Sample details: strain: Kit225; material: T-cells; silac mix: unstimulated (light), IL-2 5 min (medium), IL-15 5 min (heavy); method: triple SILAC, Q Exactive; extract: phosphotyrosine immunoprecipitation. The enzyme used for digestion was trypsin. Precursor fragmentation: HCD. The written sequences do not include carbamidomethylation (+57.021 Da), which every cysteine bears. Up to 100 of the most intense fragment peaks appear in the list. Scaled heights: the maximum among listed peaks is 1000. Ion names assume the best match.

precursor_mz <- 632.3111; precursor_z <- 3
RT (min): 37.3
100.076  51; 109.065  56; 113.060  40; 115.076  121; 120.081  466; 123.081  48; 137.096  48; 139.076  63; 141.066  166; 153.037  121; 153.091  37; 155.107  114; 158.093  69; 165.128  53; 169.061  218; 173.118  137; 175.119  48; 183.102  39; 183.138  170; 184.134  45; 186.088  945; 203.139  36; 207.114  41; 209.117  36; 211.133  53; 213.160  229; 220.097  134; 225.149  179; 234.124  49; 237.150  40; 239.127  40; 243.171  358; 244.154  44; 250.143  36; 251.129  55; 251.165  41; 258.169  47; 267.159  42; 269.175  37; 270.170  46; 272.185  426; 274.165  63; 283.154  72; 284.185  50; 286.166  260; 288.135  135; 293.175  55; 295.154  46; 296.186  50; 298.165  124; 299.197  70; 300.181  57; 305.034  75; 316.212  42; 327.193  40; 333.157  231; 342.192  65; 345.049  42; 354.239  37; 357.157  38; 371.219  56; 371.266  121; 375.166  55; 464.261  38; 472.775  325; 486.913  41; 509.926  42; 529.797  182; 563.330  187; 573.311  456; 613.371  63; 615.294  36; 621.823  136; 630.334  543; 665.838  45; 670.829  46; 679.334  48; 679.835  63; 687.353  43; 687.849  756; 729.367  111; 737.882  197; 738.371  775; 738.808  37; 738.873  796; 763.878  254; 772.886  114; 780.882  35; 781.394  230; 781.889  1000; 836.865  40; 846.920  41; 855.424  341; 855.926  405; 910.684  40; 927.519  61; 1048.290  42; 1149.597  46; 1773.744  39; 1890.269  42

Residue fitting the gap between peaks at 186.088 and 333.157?
A gap of 147.069 fits phenylalanine (F), residue mass 147.068.

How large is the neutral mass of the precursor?
A neutral mass of 1893.911 Da follows from (m/z − 1.00728) × 3.

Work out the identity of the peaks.
| m/z | ion |
|---|---|
| 175.12 | y1 |
| 563.33 | y5 |
| 472.78 | y9^2 |
| 529.80 | y10^2 |
| 573.31 | y11^2 |
| 630.33 | y12^2 |
| 687.85 | y13^2 |
| 738.37 | y14^2 |
| 781.89 | y15^2 |
| 855.42 | y16^2 |
| 186.09 | b2 |
| 333.16 | b3 |
| 927.52 | y9-NH3 |
| 464.26 | y9-NH3^2 |
| 621.82 | y12-NH3^2 |
| 679.33 | y13-NH3^2 |
| 729.37 | y14-H2O^2 |
| 772.89 | y15-H2O^2 |
| 169.06 | b2-NH3 |
| 158.09 | a2 |
| 120.08 | immonium F |
| 679.84 | y13-NH3^2 isotope |
| 738.87 | y14^2 isotope |
| 855.93 | y16^2 isotope |

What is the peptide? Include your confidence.
ANFSTN(+0.98)NSNPGARPPPPR
ID confidence: 98%

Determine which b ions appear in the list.
b2 and b3.